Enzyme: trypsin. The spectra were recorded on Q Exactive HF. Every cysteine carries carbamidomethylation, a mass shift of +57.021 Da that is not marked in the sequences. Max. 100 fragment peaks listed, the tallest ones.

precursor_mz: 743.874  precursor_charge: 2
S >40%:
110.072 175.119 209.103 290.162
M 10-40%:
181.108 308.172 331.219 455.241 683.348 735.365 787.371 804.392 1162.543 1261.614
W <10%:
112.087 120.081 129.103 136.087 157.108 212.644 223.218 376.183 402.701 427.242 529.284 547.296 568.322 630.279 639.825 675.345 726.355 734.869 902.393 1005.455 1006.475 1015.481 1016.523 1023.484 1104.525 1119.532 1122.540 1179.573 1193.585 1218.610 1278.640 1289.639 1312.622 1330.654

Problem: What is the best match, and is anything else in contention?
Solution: HAVFIDQETDRR - confident

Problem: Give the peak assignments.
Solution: imm. H at 110.072, imm. R-NH3 at 112.087, imm. F at 120.081, y1-H2O+ at 157.108, y1+ at 175.119, a2+ at 181.108, b2+ at 209.103, b3-H2O+ at 290.162, b3+ at 308.172, y2+ at 331.219, y6++ at 402.701, a4+ at 427.242, b4+ at 455.241, y4-H2O+ at 529.284, y4+ at 547.296, b5+ at 568.322, y10++ at 639.825, y11++ at 675.345, b6+ at 683.348, parent-H2O++ at 734.869, parent-NH3++ at 735.365, y6-NH3+ at 787.371, y6+ at 804.392, y7-NH3+ at 902.393, y8-NH3+ at 1015.481, b9-H2O+ at 1023.484, y9-NH3+ at 1162.543, y9+ at 1179.573, y10-NH3+ at 1261.614, y10+ at 1278.640, b11+ at 1312.622

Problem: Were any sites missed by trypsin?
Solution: The missed-cleavage count is 1, with no cut after R11.